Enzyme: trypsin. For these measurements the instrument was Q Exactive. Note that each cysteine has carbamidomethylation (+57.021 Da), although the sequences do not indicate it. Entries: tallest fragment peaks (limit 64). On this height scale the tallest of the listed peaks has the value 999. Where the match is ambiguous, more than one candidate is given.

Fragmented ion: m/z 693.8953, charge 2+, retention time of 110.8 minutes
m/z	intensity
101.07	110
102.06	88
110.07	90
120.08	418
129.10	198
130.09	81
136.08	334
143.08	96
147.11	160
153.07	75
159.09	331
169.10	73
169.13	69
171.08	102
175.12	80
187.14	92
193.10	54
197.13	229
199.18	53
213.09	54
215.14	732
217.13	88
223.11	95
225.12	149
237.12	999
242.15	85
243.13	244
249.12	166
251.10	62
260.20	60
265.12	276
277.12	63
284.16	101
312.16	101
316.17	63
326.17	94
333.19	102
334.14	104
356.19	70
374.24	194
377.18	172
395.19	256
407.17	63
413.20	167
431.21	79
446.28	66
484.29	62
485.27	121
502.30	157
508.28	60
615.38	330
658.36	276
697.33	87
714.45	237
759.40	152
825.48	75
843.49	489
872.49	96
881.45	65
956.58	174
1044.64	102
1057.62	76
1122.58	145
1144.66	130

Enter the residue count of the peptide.
12 residues long.

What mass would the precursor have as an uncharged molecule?
Taking the proton mass 1.00728 off the m/z and then multiplying by 2 gives 1385.776 Da.

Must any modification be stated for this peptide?
No.

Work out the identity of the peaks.
ion	m/z
Q immonium	101.07
a1	102.06
y1-H2O	129.10
y1-NH3	130.09
y1	147.11
a2	215.14
b2-H2O	225.12
b2	243.13
y2	260.20
b3-H2O	312.16
internal LQN	356.19
y3	374.24
b4-H2O	413.20
b4	431.21
y4-H2O	484.29
y4-NH3	485.27
y4	502.30
y5	615.38
y6	714.45
y7-H2O	825.48
y7	843.49
y8	956.58
y9	1057.62
y10	1144.66

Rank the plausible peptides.
ELSTIEVLQNLK 0.99
Looks chimeric with: TYSYLTPDLWK/2 at m/z 693.85, with b2 265.12, y2 333.19, y3 446.28, y5 658.36, y6 759.40, y7 872.49, y9 1122.58